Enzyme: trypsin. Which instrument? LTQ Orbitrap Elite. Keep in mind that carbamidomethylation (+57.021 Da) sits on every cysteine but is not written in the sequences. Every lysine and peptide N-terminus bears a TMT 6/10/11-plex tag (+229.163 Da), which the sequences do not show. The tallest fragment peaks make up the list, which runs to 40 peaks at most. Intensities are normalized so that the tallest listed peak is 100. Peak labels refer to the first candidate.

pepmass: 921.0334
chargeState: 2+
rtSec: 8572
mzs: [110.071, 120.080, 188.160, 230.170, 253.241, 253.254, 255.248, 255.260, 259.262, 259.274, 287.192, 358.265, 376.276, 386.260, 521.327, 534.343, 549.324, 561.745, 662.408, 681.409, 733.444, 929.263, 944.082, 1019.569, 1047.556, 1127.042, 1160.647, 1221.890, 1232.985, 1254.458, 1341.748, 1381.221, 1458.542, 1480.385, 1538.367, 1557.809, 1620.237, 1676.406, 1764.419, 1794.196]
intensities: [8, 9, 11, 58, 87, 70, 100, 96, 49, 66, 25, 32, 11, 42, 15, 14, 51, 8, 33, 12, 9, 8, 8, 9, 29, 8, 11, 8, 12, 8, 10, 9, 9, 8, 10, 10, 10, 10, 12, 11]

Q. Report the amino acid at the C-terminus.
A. Lysine, K.

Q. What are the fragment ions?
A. 230.170 tag ion, 549.324 b3, 386.260 b2, 662.408 b4, 358.265 a2, 287.192 b1, 521.327 a3, 534.343 y3, 681.409 y4, 376.276 y1, 1160.647 b9, 120.080 Imm-F, 733.444 b5

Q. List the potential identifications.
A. {"GVYLAEGQLFASK": "99%"}